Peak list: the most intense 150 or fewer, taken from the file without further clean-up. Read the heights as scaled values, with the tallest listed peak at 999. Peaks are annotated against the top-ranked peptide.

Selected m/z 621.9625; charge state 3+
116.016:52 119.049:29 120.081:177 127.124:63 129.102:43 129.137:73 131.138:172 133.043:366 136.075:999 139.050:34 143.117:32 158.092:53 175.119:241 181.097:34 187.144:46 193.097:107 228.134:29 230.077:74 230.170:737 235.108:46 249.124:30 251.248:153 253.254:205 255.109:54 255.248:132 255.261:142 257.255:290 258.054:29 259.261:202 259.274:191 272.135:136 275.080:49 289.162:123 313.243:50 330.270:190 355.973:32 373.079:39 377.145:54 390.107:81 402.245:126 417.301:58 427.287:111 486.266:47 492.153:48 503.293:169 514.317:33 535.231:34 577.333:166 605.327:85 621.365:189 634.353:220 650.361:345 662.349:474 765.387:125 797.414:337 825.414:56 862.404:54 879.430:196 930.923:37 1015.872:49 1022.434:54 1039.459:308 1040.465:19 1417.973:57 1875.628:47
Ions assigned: immonium F at 120.081, reporter at 127.124, reporter at 129.137, reporter at 131.138, immonium C(cam) at 133.043, immonium Y at 136.075, y_1-17 at 158.092, y_1 at 175.119, IN internal at 228.134, ND internal at 230.077, tag ion at 230.170, FT internal at 249.124, y_2-17 at 272.135, C(cam)N internal at 275.080, y_2 at 289.162, a_1 at 330.270, NDF internal at 377.145, C(cam)ND internal at 390.107, y_3 at 402.245, a_2 at 417.301, b_2-18 at 427.287, y_4-17 at 486.266, y_4 at 503.293, a_3 at 577.333, b_3 at 605.327, a_4 at 634.353, y_5 at 650.361, b_4 at 662.349, y_6 at 765.387, a_5 at 797.414, b_5 at 825.414, y_7-17 at 862.404, y_7 at 879.430, y_8-17 at 1022.434, y_8 at 1039.459, y_8+i at 1040.465
Hits:
1. (tmt)-KSC(cam)GYC(cam)NDFTINR - more likely than not, 80%
2. K(tmt)SC(cam)GYC(cam)NDFTINR - less likely, 20%
Protein match: Metalloendopeptidase (MGAL_10B038792, A0A8B6CNH6)
Organism: Mytilus galloprovincialis

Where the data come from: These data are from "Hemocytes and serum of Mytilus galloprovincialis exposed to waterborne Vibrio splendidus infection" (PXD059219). Origin (species): Mytilus galloprovincialis. The sample: run type: fraction series; material: hemocytes; tmt mix: 5 control and 5 Vibrio splendidus infected pools; fraction: high pH fraction 3. Digested with trypsin. Analysis was carried out on LTQ Orbitrap Elite.